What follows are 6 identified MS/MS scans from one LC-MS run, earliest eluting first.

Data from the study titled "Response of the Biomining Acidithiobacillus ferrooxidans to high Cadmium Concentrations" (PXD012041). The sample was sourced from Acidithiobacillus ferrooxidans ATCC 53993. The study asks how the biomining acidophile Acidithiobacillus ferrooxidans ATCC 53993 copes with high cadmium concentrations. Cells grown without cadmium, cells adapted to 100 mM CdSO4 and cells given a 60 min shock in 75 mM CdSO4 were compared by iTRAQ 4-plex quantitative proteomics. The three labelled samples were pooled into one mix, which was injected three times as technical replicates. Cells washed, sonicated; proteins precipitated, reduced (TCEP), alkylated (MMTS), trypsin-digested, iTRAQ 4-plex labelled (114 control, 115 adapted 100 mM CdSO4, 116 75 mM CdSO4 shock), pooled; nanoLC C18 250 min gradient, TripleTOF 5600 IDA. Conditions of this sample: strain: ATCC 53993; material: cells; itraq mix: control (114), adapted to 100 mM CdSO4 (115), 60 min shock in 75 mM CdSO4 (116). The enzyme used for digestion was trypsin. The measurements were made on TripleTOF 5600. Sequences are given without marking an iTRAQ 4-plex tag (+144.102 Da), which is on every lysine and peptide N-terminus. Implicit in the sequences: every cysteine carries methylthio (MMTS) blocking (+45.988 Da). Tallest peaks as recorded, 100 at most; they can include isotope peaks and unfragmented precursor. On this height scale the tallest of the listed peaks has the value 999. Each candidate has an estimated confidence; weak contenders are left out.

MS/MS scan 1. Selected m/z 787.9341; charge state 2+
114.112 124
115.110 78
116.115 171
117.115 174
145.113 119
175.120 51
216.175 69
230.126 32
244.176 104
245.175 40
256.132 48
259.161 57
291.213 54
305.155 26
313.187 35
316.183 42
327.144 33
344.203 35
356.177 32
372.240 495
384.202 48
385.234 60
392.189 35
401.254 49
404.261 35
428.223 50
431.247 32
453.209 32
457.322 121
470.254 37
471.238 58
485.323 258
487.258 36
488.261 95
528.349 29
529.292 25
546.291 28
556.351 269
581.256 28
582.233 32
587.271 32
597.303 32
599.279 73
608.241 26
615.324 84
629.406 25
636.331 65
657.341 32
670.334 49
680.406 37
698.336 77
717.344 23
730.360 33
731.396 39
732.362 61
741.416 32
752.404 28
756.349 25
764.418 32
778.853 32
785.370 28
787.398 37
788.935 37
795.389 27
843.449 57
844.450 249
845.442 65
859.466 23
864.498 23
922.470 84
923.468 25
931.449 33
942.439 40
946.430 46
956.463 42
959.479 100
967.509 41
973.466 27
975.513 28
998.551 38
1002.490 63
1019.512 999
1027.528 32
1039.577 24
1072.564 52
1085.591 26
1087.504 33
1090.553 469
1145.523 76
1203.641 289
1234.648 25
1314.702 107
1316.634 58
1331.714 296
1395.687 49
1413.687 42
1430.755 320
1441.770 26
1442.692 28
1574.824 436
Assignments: 1019.512 y10, 372.240 b2, 1090.553 y11, 1331.714 y13, 1203.641 y12, 556.351 b4, 485.323 b3, 117.115 reporter ion, 116.115 reporter ion, 114.112 reporter ion, 457.322 a3, 1314.702 y13-NH3, 244.176 b1, 922.470 y9, 115.110 reporter ion, 636.331 y6, 1002.490 y10-NH3, 1072.564 y11-H2O, 175.120 y1, 313.187 int(QIA), 657.341 y13-H2O²⁺, 764.418 y7, 305.155 y2-NH3, 923.468 y9 isotope
Shortlist:
1. VQIAPGTQSGAVFR (99%)
Monoisotopic mass: 1573.8698 Da | Explained intensity: 52% | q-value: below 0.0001 | Protein: Chaperone protein DnaJ (dnaJ, B5ENA2) | Precursor neutral mass: 1573.854 Da

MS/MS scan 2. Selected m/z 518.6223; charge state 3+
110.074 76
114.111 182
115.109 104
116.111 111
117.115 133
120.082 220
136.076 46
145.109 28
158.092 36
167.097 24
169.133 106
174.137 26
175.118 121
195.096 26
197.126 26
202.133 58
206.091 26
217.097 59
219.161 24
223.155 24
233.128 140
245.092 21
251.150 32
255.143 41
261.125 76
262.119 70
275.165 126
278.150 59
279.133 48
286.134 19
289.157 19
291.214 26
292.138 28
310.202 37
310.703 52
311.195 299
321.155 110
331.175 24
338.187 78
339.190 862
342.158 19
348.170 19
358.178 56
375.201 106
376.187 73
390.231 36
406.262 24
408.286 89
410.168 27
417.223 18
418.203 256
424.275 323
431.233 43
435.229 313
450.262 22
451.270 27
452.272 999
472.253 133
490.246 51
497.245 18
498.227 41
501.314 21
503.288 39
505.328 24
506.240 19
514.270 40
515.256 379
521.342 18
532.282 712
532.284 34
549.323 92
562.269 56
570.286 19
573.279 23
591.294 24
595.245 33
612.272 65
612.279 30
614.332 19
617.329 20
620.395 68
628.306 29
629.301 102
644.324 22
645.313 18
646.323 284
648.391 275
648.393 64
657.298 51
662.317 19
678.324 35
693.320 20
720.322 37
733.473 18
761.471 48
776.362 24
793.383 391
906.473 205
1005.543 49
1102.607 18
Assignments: 452.272 b3, 339.190 b2, 793.383 y6, 515.256 y4-NH3, 424.275 a3, 435.229 y3, 311.195 a2, 646.323 y5, 418.203 y3-NH3, 120.082 imm(F), 906.473 y7, 114.111 reporter ion, 117.115 reporter ion, 472.253 int(IFNP), 275.165 b4²⁺, 175.118 y1, 116.111 reporter ion, 321.155 y2-NH3, 169.133 int(PV-CO), 375.201 int(IFN), 115.109 reporter ion, 629.301 y5-NH3, 549.323 b4, 338.187 y2, 110.074 imm(H), 262.119 int(FN), 620.395 a5, 648.393 b5, 202.133 b1, 1005.543 y8, 761.471 b6, 136.076 imm(Y), 514.270 y4-H2O, 503.288 y8²⁺, 158.092 y1-NH3, 532.284 y4, 251.150 int(HL), 145.109 tag ion, 174.137 a1, 197.126 int(PV), 776.362 y6-NH3, 223.155 int(HL-CO), 417.223 y3-H2O, 1102.607 y9
Shortlist:
1. GHLPVIFNPPYR (99%)
Monoisotopic mass: 1552.8636 Da | Explained intensity: 70% | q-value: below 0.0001 | Protein: Probable inorganic carbon transporter subunit DabA (dabA, B5ERS0) | Precursor neutral mass: 1552.845 Da

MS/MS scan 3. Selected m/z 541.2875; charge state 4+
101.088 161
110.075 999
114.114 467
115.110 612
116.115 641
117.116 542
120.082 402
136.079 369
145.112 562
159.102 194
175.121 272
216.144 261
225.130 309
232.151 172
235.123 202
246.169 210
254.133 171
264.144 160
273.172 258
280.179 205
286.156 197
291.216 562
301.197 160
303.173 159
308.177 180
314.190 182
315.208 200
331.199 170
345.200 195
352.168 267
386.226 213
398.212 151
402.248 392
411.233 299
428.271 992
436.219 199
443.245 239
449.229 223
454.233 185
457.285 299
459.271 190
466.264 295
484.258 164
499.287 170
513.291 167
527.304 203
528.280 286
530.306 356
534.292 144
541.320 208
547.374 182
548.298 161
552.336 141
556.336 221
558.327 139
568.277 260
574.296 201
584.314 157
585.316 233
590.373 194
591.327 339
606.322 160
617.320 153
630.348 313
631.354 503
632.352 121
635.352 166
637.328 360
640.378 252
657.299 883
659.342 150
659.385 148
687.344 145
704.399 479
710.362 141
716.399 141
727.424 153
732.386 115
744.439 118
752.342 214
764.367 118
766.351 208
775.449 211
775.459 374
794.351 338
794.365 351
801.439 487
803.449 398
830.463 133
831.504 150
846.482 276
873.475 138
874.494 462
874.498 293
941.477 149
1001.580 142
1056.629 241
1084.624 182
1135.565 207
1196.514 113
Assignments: 110.075 imm(H), 428.271 y4, 657.299 b4, 116.115 reporter ion, 115.110 reporter ion, 145.112 tag ion, 117.116 reporter ion, 704.399 y6, 114.114 reporter ion, 402.248 y7²⁺, 136.079 imm(Y), 794.365 b5, 591.327 y5, 411.233 y4-NH3, 175.121 y1, 568.277 b8²⁺, 443.245 a2, 1135.565 b8, 280.179 a1, 574.296 y5-NH3, 454.233 b6²⁺, 314.190 y3-NH3, 308.177 b1, 873.475 y8-NH3
Shortlist:
1. YYGEHLLDHSVIYPGVR (85%)
2. YYGEHLLDHSVLYPGVR (10%)
Monoisotopic mass: 2161.1078 Da | Explained intensity: 37% | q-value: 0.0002 | Precursor neutral mass: 2161.121 Da

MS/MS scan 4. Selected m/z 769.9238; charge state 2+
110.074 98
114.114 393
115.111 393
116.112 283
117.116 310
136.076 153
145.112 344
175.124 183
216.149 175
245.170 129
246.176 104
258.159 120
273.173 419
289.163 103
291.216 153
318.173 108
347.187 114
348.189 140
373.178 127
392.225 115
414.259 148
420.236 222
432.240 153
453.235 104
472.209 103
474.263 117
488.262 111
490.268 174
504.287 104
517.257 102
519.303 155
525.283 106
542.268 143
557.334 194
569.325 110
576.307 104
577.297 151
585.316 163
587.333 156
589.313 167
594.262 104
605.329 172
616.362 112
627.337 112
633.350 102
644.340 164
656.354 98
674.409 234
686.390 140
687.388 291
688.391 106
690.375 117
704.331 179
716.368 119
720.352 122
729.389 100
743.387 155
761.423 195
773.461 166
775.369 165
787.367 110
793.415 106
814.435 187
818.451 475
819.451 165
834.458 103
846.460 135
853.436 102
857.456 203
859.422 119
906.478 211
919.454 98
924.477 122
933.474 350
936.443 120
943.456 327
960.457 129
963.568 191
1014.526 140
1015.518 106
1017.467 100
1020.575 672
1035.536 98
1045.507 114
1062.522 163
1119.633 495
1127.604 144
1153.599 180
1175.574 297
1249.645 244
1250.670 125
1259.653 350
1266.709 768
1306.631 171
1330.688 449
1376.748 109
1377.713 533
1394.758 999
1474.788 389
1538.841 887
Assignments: 1266.709 y12, 1020.575 y10, 1119.633 y11, 273.173 b1, 114.114 reporter ion, 115.111 reporter ion, 117.116 reporter ion, 116.112 reporter ion, 420.236 b2, 761.423 p-NH3²⁺, 963.568 y9, 519.303 b3, 136.076 imm(Y), 245.170 a1, 690.375 b6, 633.350 b5, 853.436 b7, 1035.536 b9-H2O
Shortlist:
1. QFVGGGYVTVLVR (90%)
Monoisotopic mass: 1537.8738 Da | Explained intensity: 25% | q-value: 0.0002 | Precursor neutral mass: 1537.833 Da

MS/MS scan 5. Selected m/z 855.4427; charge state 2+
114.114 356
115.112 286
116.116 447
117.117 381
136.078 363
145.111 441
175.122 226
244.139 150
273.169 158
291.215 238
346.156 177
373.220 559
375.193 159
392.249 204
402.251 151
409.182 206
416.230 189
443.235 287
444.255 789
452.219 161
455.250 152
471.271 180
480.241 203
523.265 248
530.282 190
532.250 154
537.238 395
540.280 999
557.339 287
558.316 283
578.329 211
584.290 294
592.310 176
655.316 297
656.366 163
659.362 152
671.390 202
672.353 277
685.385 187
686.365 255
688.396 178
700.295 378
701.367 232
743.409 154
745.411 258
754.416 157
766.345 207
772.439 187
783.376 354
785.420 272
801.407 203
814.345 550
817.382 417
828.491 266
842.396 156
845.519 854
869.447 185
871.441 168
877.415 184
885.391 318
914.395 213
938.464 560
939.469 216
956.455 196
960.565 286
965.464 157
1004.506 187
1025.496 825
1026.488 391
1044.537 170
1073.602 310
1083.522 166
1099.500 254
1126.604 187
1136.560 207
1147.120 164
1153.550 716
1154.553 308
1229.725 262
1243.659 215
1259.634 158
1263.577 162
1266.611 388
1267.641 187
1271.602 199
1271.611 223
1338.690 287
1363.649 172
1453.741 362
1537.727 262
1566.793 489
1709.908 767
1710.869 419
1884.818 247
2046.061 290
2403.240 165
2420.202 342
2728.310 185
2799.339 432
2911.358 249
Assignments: 1025.496 y8, 444.255 b3, 1153.550 y9, 938.464 y7, 373.220 b2, 116.116 reporter ion, 117.117 reporter ion, 136.078 imm(Y), 114.114 reporter ion, 1154.553 y9 isotope, 557.339 b4, 115.112 reporter ion, 175.122 y1, 939.469 y7 isotope, 1136.560 y9-NH3, 772.439 b6, 685.385 b5, 754.416 b6-H2O
Shortlist:
1. LDALQSPYNLFER (99%)
Monoisotopic mass: 1708.8906 Da | Explained intensity: 24% | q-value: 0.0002 | Protein: Aldo/keto reductase (DN052_13790, A0A2W1KC93) | Precursor neutral mass: 1708.871 Da

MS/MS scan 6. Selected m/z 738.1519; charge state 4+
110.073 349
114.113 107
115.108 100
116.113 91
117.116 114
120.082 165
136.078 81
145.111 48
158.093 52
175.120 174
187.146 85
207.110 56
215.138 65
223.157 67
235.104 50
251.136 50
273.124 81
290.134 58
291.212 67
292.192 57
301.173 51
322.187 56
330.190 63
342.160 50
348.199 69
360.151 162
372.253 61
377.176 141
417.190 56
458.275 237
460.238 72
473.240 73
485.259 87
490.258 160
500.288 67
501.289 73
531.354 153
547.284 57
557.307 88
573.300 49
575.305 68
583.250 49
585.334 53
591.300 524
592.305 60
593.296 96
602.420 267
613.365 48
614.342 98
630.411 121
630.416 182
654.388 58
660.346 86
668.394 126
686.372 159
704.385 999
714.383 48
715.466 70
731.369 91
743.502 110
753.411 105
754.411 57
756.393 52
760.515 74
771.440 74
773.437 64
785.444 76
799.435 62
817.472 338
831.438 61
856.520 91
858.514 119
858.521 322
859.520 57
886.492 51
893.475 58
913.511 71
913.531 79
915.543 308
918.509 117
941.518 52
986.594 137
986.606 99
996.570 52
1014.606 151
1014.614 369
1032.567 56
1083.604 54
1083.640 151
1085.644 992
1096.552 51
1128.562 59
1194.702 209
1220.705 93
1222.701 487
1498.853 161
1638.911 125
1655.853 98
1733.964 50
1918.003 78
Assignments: 704.385 y6, 1085.644 b8, 591.300 y5, 1222.701 b9, 1014.614 b7, 110.073 imm(H), 817.472 y7, 858.521 b5, 915.543 b6, 602.420 a3, 458.275 b6²⁺, 630.416 b3, 175.120 y1, 120.082 imm(F), 360.151 y3-NH3, 1498.853 b11, 490.258 y4, 686.372 y6-H2O, 531.354 b2, 377.176 y3, 668.394 b10²⁺, 1638.911 b13-H2O, 918.509 y8, 117.116 reporter ion, 743.502 b4, 114.113 reporter ion, 115.108 reporter ion, 116.113 reporter ion, 273.124 y2-NH3, 136.078 imm(Y), 1918.003 y17-H2O, 785.444 b12²⁺, 473.240 y4-NH3, 500.288 b11³⁺, 215.138 int(TI), 372.253 b4²⁺, 592.305 y5 isotope, 893.475 b14-H2O²⁺, 859.520 b5 isotope, 1032.567 y9, 322.187 int(AHI), 207.110 int(YA-CO), 158.093 y1-NH3, 235.104 int(YA), 573.300 y5-H2O
Shortlist:
1. KNVLDGVAHIYASFNNTIITISDR (99%)
Monoisotopic mass: 2948.5963 Da | Explained intensity: 67% | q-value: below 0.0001 | Protein: Small ribosomal subunit protein uS11 (rpsK, A0A2W1K8A7) | Precursor neutral mass: 2948.578 Da